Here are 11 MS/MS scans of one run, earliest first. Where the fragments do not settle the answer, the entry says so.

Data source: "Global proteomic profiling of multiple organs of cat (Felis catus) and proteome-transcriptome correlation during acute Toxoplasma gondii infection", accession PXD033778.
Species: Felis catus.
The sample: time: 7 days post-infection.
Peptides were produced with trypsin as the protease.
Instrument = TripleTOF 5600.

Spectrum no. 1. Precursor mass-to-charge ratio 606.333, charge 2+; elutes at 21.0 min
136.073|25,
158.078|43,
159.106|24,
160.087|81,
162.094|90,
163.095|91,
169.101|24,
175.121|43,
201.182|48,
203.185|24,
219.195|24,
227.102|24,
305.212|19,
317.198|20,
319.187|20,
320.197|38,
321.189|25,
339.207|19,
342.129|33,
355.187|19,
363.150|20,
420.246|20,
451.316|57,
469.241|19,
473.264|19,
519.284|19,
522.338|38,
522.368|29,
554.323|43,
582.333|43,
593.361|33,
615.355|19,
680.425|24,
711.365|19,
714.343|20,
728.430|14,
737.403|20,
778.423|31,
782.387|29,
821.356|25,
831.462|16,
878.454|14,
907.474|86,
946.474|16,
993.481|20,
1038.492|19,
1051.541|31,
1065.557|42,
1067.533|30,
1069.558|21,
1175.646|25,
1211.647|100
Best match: [+304.2054]-EYNALAAR (80%)
Assigned peaks:
136.073	immonium Y
175.121	y(1)
305.212	tag ion
317.198	y(3)
615.355	y(6)
711.365	b(3)
778.423	y(7)
782.387	b(4)
878.454	b(5)-17

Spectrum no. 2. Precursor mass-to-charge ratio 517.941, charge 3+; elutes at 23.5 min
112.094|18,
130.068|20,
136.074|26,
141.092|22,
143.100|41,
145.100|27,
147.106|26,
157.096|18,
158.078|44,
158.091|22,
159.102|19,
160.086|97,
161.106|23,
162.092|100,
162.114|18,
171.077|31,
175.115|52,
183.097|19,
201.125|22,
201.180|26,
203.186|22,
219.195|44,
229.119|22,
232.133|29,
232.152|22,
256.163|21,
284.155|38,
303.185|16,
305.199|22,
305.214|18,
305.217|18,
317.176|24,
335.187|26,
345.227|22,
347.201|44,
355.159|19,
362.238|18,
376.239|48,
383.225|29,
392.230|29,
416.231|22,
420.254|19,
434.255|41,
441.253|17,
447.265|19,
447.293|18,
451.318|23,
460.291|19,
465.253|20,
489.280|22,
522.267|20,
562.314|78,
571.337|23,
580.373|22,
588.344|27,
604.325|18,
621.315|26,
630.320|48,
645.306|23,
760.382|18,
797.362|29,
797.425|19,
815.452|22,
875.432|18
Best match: no peptide assigned

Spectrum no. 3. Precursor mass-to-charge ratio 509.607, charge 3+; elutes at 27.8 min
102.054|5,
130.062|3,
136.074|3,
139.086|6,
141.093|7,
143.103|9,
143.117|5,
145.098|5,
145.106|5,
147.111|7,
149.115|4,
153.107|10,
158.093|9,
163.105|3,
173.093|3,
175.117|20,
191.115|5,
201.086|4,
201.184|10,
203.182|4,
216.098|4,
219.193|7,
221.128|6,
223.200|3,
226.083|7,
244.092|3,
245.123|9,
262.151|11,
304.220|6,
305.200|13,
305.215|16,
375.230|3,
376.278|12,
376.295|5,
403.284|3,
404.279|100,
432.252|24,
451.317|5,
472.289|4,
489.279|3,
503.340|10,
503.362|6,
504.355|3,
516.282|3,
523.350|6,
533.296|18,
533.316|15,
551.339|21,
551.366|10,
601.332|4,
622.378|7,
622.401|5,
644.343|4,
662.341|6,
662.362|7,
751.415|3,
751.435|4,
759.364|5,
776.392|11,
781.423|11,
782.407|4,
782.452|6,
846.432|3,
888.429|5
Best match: no reliable match

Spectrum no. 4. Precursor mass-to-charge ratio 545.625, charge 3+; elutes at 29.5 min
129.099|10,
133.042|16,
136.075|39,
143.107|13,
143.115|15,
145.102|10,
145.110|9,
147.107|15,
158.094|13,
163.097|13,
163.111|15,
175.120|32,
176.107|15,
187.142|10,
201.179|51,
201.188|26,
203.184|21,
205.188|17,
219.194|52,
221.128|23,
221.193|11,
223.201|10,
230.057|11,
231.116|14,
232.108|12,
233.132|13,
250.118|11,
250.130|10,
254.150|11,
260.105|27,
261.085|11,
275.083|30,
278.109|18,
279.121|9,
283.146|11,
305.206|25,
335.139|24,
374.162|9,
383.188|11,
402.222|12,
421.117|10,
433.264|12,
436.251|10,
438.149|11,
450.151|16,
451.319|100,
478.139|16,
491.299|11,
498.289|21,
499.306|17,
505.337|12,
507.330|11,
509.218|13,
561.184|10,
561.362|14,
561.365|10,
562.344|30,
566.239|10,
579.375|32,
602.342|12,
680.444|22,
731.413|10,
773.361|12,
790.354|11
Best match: unidentified

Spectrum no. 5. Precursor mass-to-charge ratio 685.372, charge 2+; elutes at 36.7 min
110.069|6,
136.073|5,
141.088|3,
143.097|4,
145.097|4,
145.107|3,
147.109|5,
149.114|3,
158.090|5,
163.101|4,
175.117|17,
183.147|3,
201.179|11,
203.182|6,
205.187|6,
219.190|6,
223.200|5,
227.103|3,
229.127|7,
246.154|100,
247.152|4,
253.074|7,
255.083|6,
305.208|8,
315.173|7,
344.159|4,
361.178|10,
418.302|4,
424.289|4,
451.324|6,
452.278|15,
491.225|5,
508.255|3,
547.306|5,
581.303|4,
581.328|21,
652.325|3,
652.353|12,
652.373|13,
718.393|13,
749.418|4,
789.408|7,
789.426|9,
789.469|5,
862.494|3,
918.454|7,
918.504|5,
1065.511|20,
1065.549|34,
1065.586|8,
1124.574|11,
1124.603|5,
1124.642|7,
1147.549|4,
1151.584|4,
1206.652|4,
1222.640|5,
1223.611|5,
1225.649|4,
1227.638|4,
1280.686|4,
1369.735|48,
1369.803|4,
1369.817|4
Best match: no peptide assigned

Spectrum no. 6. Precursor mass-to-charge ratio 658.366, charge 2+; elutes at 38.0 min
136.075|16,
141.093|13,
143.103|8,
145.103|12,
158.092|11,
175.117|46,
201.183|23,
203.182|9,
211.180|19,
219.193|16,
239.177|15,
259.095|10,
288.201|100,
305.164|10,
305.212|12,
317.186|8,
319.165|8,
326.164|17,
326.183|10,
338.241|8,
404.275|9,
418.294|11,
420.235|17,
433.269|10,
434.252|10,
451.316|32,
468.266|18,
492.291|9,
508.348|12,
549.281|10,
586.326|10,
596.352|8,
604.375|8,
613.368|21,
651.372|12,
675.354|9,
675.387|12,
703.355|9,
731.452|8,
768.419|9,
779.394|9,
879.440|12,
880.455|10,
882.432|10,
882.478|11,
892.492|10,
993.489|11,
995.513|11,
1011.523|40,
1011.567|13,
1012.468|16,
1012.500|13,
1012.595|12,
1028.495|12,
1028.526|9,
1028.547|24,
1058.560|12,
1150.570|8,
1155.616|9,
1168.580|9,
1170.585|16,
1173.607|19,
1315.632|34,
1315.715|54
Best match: unknown

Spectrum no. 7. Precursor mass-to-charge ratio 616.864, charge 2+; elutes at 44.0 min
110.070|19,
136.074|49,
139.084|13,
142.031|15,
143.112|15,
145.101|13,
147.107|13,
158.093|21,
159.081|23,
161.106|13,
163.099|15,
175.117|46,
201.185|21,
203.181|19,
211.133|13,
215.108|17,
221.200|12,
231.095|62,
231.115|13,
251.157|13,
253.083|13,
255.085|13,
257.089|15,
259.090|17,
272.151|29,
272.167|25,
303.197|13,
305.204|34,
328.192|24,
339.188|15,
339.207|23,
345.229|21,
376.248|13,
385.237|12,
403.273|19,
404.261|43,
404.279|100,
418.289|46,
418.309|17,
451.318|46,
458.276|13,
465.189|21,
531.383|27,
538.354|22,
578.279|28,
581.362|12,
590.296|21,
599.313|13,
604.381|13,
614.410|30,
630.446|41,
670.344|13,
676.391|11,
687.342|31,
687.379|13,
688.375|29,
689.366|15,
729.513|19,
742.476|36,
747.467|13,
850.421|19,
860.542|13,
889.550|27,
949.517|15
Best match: no confident match

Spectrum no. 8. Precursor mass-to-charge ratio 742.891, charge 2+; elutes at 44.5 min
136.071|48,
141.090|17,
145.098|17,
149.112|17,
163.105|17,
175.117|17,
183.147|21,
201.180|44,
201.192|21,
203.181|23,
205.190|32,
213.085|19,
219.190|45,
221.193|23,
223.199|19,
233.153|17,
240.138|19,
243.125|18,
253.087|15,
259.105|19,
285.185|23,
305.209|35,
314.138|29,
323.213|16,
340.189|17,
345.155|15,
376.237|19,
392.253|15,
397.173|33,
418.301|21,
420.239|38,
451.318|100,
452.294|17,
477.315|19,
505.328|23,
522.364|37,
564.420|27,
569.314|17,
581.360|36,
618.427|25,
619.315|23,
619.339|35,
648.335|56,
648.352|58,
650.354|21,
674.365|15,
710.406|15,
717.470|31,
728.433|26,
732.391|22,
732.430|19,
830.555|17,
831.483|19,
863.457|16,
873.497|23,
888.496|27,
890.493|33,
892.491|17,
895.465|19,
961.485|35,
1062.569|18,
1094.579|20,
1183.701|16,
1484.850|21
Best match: unidentified

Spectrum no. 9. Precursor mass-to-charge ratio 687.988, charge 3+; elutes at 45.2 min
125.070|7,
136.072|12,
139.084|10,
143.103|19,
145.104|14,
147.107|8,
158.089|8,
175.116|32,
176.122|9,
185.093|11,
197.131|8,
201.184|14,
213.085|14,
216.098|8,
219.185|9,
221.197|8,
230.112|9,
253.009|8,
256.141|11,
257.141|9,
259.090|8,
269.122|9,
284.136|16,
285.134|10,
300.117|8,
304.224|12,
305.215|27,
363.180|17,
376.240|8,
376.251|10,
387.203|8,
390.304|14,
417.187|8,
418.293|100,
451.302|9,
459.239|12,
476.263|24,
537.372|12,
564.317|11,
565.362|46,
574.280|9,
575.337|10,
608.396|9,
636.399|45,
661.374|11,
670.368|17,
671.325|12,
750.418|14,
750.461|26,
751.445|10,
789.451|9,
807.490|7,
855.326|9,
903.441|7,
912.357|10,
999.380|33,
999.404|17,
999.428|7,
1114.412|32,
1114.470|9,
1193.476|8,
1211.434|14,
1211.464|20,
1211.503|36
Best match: unidentified

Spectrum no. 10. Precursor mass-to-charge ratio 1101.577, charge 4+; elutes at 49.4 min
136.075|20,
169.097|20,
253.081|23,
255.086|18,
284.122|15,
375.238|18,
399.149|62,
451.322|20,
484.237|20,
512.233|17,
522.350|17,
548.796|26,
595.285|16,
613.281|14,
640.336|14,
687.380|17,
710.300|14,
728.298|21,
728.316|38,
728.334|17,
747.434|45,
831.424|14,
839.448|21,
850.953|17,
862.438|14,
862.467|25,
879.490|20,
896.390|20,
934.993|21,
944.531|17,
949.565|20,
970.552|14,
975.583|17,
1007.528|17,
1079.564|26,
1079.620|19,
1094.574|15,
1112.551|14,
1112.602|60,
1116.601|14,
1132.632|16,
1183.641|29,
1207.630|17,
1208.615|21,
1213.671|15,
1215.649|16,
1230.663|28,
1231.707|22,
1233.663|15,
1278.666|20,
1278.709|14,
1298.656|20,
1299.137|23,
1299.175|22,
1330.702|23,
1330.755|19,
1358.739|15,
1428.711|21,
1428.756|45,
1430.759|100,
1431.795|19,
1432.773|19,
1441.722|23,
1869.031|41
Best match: no confident match

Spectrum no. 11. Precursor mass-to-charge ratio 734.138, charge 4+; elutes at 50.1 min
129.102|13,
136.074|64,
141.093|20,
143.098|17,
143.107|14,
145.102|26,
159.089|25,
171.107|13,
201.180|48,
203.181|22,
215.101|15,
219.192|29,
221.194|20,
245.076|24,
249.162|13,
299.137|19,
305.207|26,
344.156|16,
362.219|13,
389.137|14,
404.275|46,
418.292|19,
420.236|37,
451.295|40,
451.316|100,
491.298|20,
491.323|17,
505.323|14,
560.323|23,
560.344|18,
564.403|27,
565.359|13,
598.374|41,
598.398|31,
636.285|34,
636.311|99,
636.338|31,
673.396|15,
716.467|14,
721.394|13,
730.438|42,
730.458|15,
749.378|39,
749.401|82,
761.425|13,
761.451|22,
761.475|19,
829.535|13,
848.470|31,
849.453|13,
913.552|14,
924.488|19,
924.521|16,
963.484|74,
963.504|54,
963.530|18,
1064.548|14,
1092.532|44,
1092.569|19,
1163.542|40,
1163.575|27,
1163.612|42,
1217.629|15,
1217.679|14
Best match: unidentified